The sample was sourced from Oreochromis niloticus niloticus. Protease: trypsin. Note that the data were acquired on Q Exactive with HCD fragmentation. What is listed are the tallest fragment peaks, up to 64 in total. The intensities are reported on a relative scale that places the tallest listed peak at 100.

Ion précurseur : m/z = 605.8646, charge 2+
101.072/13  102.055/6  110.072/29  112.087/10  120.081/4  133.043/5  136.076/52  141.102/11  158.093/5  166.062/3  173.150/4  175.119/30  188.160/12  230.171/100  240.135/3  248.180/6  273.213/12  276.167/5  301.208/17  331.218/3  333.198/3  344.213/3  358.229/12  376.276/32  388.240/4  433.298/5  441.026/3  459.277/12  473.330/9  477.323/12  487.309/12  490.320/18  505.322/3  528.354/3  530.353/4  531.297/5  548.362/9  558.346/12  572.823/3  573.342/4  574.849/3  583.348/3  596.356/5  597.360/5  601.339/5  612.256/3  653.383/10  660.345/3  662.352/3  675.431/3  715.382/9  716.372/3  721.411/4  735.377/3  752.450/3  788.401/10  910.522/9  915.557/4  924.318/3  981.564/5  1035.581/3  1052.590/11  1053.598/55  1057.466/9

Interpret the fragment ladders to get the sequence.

The precursor, m/z 605.8646 with charge state 2+, has neutral mass 1209.715 Da.

Start at 19.018 (water plus a proton) and follow the y series from the C-terminus:
y1 376.276: +357.258 = K(+229.16)
y2 433.298: +57.022 = G
y3 490.320: +57.022 = G
y4 653.383: +163.063 = Y
y5 752.450: +99.067 = V
y7 910.522: +158.072 = a gap that could be A + S, or G + T
The gap from the last y ion to the whole peptide (MH+) is 300.20, which corresponds to A with the terminal +229.16

b series | from N-terminus | start H+ (1.007):
b1 301.208: +300.201 = A with the terminal +229.16
b2 358.229: +57.021 = G
b3 459.277: +101.048 = T
b4 558.346: +99.069 = V
b5 721.411: +163.065 = Y
How far from the last b ion to MH+ minus water? 471.30 = a gap that could be K(+229.16) + N

With a calculated mass of 1209.712 Da, (+229.16)-AGTVYGGK(+229.16) is the matched peptide.

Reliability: confident
Annotation: [(136.076, "immonium Y"), (230.171, "whole tag"), (273.213, "a1"), (301.208, "b1"), (358.229, "b2"), (376.276, "y1"), (433.298, "y2"), (459.277, "b3"), (490.320, "y3"), (530.353, "a4"), (558.346, "b4"), (653.383, "y4"), (721.411, "b5"), (752.450, "y5"), (910.522, "y7")]